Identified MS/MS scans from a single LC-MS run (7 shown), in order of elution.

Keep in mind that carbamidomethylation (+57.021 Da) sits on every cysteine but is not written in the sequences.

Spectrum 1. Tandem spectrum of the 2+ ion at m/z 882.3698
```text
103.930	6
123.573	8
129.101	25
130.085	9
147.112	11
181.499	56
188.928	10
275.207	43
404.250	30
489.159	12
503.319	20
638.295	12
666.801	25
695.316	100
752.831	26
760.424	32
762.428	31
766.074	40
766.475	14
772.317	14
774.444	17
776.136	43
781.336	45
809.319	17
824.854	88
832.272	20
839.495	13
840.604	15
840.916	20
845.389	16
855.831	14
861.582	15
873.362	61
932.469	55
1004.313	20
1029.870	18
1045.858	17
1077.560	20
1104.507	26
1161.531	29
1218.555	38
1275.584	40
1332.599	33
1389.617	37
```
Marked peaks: 147.112 -> y1 +K, 275.207 -> y2 +K, 404.250 -> y3 +E, 503.319 -> y4 +V, 760.424 -> y6 +QE, 932.469 -> y8 +GD, 1104.507 -> y10 +GD, 1161.531 -> y11 +G, 1218.555 -> y12 +G, 1275.584 -> y13 +G, 638.295 -> y13^2, 1332.599 -> y14 +G, 666.801 -> y14^2, 1389.617 -> y15 +G, 695.316 -> y15^2, 752.831 -> y16^2 +D, 781.336 -> y17^2 +G, 824.854 -> y18^2 +S, 489.159 -> b6, 832.272 -> b11, 1004.313 -> b13 +GD, 809.319 -> b18^2, 129.101 -> y1-H2O, 130.085 -> y1-NH3, 873.362 -> precursor-H2O^2
Peptide: DSGDGGGGGGDGDQEVEKK
Confidence: 0.99
Explained intensity: 69%
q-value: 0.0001
Protein match: signal peptidase I (KIW84_070406, A0A9D4ZUE7)
Taxon: Pisum sativum

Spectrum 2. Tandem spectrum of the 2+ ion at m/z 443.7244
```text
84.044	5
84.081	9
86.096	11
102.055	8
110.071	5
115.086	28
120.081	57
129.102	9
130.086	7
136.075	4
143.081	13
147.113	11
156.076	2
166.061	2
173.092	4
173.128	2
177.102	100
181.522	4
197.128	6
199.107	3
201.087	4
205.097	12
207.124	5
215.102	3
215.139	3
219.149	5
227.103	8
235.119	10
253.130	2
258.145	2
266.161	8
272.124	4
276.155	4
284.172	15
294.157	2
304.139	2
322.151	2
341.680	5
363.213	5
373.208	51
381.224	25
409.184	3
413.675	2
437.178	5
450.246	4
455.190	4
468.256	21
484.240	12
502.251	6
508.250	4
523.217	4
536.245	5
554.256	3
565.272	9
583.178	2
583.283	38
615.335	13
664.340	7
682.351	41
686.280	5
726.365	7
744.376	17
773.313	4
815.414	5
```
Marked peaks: 147.113 -> y1 +K, 284.172 -> y2 +H, 381.224 -> y3 +P, 468.256 -> y4 +S, 583.283 -> y5 +D, 682.351 -> y6 +V, 341.680 -> y6^2, 205.097 -> b2 +GF, 129.102 -> y1-H2O, 130.086 -> y1-NH3, 266.161 -> y2-H2O, 363.213 -> y3-H2O, 450.246 -> y4-H2O, 565.272 -> y5-H2O, 664.340 -> y6-H2O, 177.102 -> a2, 207.124 -> internal-PH-CO, 215.102 -> internal-VD, 235.119 -> internal-PH, 304.139 -> internal-SPH-H2O, 322.151 -> internal-SPH, 437.178 -> internal-DSPH, 84.081 -> imm(K-NH3), 110.071 -> imm(H), 120.081 -> imm(F)
Peptide: GFVDSPHK
Confidence: 0.99
Explained intensity: 61%
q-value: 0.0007

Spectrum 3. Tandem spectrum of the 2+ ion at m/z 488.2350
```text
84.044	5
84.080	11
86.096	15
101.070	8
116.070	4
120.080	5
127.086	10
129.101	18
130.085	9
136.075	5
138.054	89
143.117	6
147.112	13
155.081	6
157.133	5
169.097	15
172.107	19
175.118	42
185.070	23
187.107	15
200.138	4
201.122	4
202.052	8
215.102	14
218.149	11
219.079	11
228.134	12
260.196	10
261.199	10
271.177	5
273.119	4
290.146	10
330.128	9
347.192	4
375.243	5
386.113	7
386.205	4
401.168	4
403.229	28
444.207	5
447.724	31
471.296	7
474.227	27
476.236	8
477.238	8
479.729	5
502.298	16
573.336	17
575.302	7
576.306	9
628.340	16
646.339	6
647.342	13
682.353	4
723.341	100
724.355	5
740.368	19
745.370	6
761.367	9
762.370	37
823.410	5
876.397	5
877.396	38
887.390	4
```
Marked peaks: 147.112 -> y1 +K, 218.149 -> y2 +A, 347.192 -> y3 +E, 476.236 -> y4 +E, 575.302 -> y5 +V, 646.339 -> y6 +A, 761.367 -> y7 +D, 876.397 -> y8 +D, 215.102 -> b2 +VD, 330.128 -> b3 +D, 401.168 -> b4 +A, 129.101 -> y1-H2O, 130.085 -> y1-NH3, 200.138 -> y2-H2O, 201.122 -> y2-NH3, 187.107 -> a2, 84.044 -> imm(E-H2O), 84.080 -> imm(K-NH3)
Peptide: VDDAVEEAK
Confidence: 0.99
Explained intensity: 17%
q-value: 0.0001
Protein match: GPI inositol-deacylase (KIW84_050019, A0A9D4WHG6)
Taxon: Pisum sativum

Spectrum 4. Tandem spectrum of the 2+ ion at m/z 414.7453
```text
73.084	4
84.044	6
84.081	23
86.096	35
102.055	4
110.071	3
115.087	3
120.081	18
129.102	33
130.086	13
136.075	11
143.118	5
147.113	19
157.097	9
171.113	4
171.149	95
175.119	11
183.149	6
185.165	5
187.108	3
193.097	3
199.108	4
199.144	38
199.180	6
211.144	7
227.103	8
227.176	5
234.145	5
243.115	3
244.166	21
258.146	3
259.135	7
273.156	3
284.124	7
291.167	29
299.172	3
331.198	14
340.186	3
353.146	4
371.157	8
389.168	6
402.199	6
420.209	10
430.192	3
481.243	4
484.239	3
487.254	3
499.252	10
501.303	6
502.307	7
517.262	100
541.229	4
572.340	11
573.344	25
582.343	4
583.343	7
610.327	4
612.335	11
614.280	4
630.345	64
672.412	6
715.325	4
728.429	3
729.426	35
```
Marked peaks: 147.113 -> y1 +K, 234.145 -> y2 +S, 291.167 -> y3 +G, 420.209 -> y4 +E, 517.262 -> y5 +P, 259.135 -> y5^2, 630.345 -> y6 +L, 199.144 -> b2 +VV, 129.102 -> y1-H2O, 130.086 -> y1-NH3, 273.156 -> y3-H2O, 402.199 -> y4-H2O, 499.252 -> y5-H2O, 612.335 -> y6-H2O, 171.149 -> a2, 183.149 -> internal-LP-CO, 199.108 -> internal-PE-CO, 211.144 -> internal-LP, 227.103 -> internal-PE, 284.124 -> internal-PEG, 340.186 -> internal-LPE, 371.157 -> internal-PEGS, 84.044 -> imm(E-H2O), 84.081 -> imm(K-NH3), 86.096 -> imm(L/I), 102.055 -> imm(E)
Peptide: VVLPEGSK
Confidence: 0.99
Explained intensity: 67%
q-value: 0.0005
Probable co-eluting peptide: VGVAAVSPK, 2+, precursor 414.25. Ions: 157.097 -> b2, 244.166 -> y2, 331.198 -> y3, 501.303 -> y5, 572.340 -> y6, 728.429 -> y8

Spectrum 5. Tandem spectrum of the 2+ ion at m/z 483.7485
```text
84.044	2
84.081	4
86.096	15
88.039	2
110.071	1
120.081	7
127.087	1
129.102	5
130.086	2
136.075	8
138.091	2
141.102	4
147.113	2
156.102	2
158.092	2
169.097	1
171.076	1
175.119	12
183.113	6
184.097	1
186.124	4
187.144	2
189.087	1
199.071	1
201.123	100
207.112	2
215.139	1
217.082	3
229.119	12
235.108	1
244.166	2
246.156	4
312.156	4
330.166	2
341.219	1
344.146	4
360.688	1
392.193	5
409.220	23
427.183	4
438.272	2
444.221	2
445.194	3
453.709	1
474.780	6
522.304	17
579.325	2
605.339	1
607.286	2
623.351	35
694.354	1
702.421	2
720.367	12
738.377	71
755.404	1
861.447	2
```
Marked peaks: 175.119 -> y1 +R, 246.156 -> y2 +A, 409.220 -> y3 +Y, 522.304 -> y4 +I, 623.351 -> y5 +T, 738.377 -> y6 +D, 229.119 -> b2 +DL, 344.146 -> b3 +D, 445.194 -> b4 +T, 158.092 -> y1-NH3, 392.193 -> y3-NH3, 605.339 -> y5-H2O, 720.367 -> y6-H2O, 360.688 -> y6-H2O^2, 427.183 -> b4-H2O, 88.039 -> a1, 201.123 -> a2, 187.144 -> internal-TI-CO, 189.087 -> internal-DT-CO, 199.071 -> internal-DT-H2O, 207.112 -> internal-YA-CO, 215.139 -> internal-TI, 217.082 -> internal-DT, 235.108 -> internal-YA, 312.156 -> internal-LDT-H2O, 330.166 -> internal-LDT, 86.096 -> imm(L/I), 136.075 -> imm(Y)
Peptide: DLDTIYAR
Confidence: 0.99
Explained intensity: 84%
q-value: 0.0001

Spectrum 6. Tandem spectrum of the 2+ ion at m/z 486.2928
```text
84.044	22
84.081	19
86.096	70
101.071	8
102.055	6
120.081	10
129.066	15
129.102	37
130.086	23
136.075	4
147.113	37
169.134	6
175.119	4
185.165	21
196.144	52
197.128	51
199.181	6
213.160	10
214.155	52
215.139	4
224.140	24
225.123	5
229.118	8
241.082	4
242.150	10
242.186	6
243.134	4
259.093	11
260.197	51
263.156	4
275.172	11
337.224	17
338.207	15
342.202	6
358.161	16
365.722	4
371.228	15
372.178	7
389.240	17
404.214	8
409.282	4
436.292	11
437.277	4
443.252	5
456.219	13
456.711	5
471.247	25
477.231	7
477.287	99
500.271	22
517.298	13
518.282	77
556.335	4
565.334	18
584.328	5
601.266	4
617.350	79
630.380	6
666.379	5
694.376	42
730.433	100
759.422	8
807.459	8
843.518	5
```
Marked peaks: 147.113 -> y1 +K, 260.197 -> y2 +L, 389.240 -> y3 +E, 518.282 -> y4 +E, 617.350 -> y5 +V, 730.433 -> y6 +L, 365.722 -> y6^2, 843.518 -> y7 +I, 242.150 -> b2 +QI, 129.102 -> y1-H2O, 130.086 -> y1-NH3, 242.186 -> y2-H2O, 371.228 -> y3-H2O, 500.271 -> y4-H2O, 224.140 -> b2-H2O, 225.123 -> b2-NH3, 337.224 -> b3-H2O, 338.207 -> b3-NH3, 436.292 -> b4-H2O, 437.277 -> b4-NH3, 565.334 -> b5-H2O, 694.376 -> b6-H2O, 807.459 -> b7-H2O, 101.071 -> a1, 214.155 -> a2, 477.287 -> precursor-H2O^2, 185.165 -> internal-LV-CO, 213.160 -> internal-LV, 215.139 -> internal-EL-CO, 229.118 -> internal-VE, 241.082 -> internal-EE-H2O, 243.134 -> internal-EL, 259.093 -> internal-EE, 342.202 -> internal-LVE, 358.161 -> internal-VEE, 372.178 -> internal-EEL, 471.247 -> internal-LVEE, 84.044 -> imm(E-H2O), 84.081 -> imm(K-NH3), 86.096 -> imm(L/I), 102.055 -> imm(E)
Peptide: QILVEELK
Confidence: 0.99
Explained intensity: 80%
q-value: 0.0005
Protein match: Uncharacterized protein (KIW84_025146, A0A9D4YID1)
Taxon: Pisum sativum
Probable co-eluting peptide: VKDQVQEILEGAK, 3+, precursor 486.27. Ions: 275.172 -> y3, 404.214 -> y4, 517.298 -> y5, 630.380 -> y6, 759.422 -> y7

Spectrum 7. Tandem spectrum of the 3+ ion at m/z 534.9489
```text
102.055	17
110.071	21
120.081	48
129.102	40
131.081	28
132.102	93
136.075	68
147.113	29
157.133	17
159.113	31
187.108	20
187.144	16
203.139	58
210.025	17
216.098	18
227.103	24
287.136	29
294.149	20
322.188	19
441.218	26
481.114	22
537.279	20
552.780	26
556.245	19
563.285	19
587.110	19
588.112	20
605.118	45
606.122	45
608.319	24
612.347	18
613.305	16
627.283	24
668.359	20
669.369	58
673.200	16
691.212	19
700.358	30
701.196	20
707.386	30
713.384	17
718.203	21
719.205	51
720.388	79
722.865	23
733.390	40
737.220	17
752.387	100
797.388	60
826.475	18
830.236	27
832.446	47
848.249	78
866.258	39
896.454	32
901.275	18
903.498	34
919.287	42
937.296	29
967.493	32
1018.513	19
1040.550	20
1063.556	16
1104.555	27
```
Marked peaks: 147.113 -> y1 +K, 441.218 -> y3 +YM, 556.245 -> y4 +D, 627.283 -> y5 +A, 797.388 -> y7 +GL, 896.454 -> y8 +V, 967.493 -> y9 +A, 1104.555 -> y10 +H, 552.780 -> y10^2, 752.387 -> y14^2, 187.108 -> b2 +VS, 707.386 -> b7, 129.102 -> y1-H2O, 700.358 -> y13-NH3^2, 159.113 -> a2, 287.136 -> internal-SQA, 322.188 -> internal-ALH, 110.071 -> imm(H), 136.075 -> imm(Y)
Peptide: VSQALHAVGLADYMK
Confidence: 0.99
Explained intensity: 32%
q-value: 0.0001
Protein match: ABC transporter I member 10 (KIW84_052005, A0A9D4WQY7)
Taxon: Pisum sativum

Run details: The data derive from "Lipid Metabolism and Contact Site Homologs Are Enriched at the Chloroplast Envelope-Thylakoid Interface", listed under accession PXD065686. The sample was sourced from Lathyrus oleraceus. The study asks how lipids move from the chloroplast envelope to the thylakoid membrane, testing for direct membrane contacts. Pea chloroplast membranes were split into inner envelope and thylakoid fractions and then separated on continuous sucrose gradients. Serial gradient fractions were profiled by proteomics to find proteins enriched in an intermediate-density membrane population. Experimental condition: material: chloroplast membrane fraction; extract: sucrose gradient membrane fraction, in-gel tryptic digest. The digest was prepared with trypsin. Instrument = Orbitrap Eclipse.